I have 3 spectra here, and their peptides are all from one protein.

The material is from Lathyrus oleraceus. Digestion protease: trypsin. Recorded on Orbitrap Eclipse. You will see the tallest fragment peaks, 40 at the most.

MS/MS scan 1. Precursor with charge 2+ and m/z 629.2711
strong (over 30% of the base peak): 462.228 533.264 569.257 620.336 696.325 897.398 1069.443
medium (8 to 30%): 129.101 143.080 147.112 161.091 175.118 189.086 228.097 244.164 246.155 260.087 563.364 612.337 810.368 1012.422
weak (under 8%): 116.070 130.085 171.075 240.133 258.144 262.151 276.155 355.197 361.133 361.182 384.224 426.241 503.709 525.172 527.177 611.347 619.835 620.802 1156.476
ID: TSGDSNYASEAR
Est. probability: 99%
Also possible: nothing close
Fragment assignments:
| m/z | ion |
|---|---|
| 175.118 | y1 |
| 246.155 | y2 |
| 462.228 | y4 |
| 533.264 | y5 |
| 696.325 | y6 |
| 810.368 | y7 |
| 897.398 | y8 |
| 1012.422 | y9 |
| 1069.443 | y10 |
| 1156.476 | y11 |
| 189.086 | b2 |
| 361.133 | b4 |
| 171.075 | b2-H2O |
| 228.097 | b3-H2O |
| 161.091 | a2 |
| 260.087 | internal SGD |

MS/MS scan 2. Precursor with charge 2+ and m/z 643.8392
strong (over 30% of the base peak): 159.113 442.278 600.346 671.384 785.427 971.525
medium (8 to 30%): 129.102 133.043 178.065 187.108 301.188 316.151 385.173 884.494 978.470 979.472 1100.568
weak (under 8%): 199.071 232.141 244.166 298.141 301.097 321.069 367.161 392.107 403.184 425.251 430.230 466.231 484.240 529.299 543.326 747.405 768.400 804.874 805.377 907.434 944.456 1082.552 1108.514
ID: SVESVNAGTPLGR
Est. probability: 99%
Also possible: nothing close
Fragment assignments:
| m/z | ion |
|---|---|
| 232.141 | y2 |
| 442.278 | y4 |
| 543.326 | y5 |
| 600.346 | y6 |
| 671.384 | y7 |
| 785.427 | y8 |
| 884.494 | y9 |
| 971.525 | y10 |
| 1100.568 | y11 |
| 187.108 | b2 |
| 316.151 | b3 |
| 403.184 | b4 |
| 425.251 | y4-NH3 |
| 768.400 | y8-NH3 |
| 1082.552 | y11-H2O |
| 298.141 | b3-H2O |
| 385.173 | b4-H2O |
| 484.240 | b5-H2O |
| 159.113 | a2 |
Looks chimeric with: C[+57.0215]C[+57.0215]AADDKEAC[+57.0215]FAVEGPK (3+, m/z 643.27): y2 244.166, y3 301.188, b2 321.069, b3 392.107, y4 430.230, y5 529.299, y7 747.405, y8 907.434, y9 978.470

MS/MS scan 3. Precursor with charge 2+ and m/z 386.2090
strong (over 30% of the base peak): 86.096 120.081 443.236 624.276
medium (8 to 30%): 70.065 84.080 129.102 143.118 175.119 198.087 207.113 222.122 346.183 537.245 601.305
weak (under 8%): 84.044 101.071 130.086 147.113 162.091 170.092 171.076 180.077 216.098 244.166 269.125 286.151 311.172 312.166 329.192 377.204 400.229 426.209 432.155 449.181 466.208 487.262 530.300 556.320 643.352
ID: QSIPGNR
Est. probability: 99%
Also possible: nothing close
Fragment assignments:
| m/z | ion |
|---|---|
| 175.119 | y1 |
| 346.183 | y3 |
| 443.236 | y4 |
| 222.122 | y4^2+ |
| 556.320 | y5 |
| 643.352 | y6 |
| 216.098 | b2 |
| 426.209 | y4-NH3 |
| 198.087 | b2-H2O |
| 311.172 | b3-H2O |
| 101.071 | a1 |
| 377.204 | prec-H2O^2+ |
| 269.125 | internal PGN |
| 70.065 | P immonium |
| 84.044 | Q-NH3 immonium |
| 86.096 | L/I immonium |

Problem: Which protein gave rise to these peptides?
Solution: non-specific serine/threonine protein kinase (KIW84_043319, A0A9D4XEW3, Pisum sativum).

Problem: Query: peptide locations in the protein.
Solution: TSGDSNYASEAR (89-100), SVESVNAGTPLGR (301-313), QSIPGNR (750-756).

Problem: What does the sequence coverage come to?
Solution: Sequence coverage is 3% (32 of 929 residues).